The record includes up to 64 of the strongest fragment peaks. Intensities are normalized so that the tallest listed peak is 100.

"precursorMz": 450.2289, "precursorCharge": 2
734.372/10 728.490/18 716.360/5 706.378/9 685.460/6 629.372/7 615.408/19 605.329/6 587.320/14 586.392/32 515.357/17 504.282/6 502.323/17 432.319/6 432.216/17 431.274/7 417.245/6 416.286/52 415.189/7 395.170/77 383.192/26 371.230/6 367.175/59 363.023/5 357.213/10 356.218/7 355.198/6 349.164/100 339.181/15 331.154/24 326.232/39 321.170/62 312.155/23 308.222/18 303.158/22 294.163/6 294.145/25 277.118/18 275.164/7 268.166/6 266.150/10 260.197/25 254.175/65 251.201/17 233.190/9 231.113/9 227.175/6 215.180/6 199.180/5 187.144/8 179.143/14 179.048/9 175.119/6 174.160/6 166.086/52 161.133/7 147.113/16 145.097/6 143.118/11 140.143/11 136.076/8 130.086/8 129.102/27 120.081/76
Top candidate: KIDFTEF - 55%; anything else - 45%
Neutral mass: 898.443 Da
Fragment assignments: 120.081 -> immonium F, 166.086 -> y1+, 277.118 -> y2-H2O+, 587.320 -> b5-H2O+, 734.372 -> b6+, 357.213 -> b3+, 706.378 -> a6+, 504.282 -> b4+, 294.163 -> b5-H2O++, 605.329 -> b5+, 716.360 -> b6-H2O+

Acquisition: The protease here was trypsin. The peptides were measured on Q Exactive.